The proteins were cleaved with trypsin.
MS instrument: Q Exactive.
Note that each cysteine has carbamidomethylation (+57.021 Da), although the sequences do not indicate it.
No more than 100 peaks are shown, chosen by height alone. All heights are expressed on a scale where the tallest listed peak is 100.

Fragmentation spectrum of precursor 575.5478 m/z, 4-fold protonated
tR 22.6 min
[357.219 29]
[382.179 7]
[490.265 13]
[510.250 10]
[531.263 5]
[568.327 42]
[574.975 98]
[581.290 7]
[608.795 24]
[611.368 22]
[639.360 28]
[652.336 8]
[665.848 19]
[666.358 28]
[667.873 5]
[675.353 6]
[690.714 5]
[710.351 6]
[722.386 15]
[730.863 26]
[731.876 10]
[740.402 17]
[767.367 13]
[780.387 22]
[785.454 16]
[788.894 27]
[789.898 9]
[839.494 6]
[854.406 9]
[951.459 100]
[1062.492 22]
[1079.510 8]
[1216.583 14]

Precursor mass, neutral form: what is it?
It comes to 2298.162 Da, via (m/z − 1.00728) × 4.

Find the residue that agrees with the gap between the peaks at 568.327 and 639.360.
Taking the difference yields 71.033, in agreement with alanine (A), residue mass 71.037.

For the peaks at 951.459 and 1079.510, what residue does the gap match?
The observed gap, 128.051, agrees with the residue mass of glutamine (Q), 128.059.

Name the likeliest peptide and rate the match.
RSLPNATVMIHQPSGGYSGQAK 0.99

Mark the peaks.
357.219 b(3)+
490.265 y(5)+
510.250 int MIHQ
531.263 y(11)-H2O++
568.327 b(5)+
608.795 y(12)++
611.368 a(6)+
639.360 b(6)+
665.848 b(12)-H2O++
666.358 b(12)-NH3++
710.351 y(7)+
722.386 b(7)-H2O+
730.863 y(14)++
740.402 b(7)+
767.367 y(8)+
780.387 y(15)++
839.494 b(8)+
854.406 y(9)+
951.459 y(10)+
1062.492 y(11)-NH3+
1079.510 y(11)+
1216.583 y(12)+

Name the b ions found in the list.
b3, b5, b6, b7 and b8.

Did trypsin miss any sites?
1: after R1.

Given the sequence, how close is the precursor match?
The calculated value is m/z 575.5458, and the resulting error is +3.6 ppm.